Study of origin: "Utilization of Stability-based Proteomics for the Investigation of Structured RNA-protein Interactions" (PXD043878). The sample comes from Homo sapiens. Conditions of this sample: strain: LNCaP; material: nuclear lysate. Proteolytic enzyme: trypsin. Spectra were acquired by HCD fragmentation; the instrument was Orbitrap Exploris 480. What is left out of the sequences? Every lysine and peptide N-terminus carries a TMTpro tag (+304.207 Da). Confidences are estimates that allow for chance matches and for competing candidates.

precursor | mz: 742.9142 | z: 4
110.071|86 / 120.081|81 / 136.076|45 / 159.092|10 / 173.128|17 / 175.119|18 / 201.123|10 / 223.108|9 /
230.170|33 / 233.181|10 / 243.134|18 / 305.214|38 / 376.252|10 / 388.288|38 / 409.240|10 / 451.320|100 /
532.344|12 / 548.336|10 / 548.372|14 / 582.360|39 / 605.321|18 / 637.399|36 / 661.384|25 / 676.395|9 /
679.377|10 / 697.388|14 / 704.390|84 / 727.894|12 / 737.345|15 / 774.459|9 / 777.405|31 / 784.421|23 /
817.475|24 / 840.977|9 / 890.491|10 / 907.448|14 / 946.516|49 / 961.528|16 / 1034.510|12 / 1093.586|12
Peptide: AMDDGVKELLTVGQEHWK (prob. 90%)
Modifications: only the fixed ones | Elemental formula: C114[13C]21H217N27[15N]6O38S | Calculated mass: 2967.6310 Da | Precursor mass error: -1.1 ppm | Explained intensity: 31% | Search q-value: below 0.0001 | Protein match: Sorting nexin-9 (SNX9, Q9Y5X1) | Order taken from the database: M2-D4, G5-E8, T11-E15
Peak assignments: 451.320 y1 +K | 637.399 y2 +W | 774.459 y3 +H | 376.252 b1 +A | 737.345 b4 +MDD | 727.894 b8(2+) | 840.977 b10(2+) +LL | 110.071 immonium H | 159.092 immonium W | 305.214 whole tag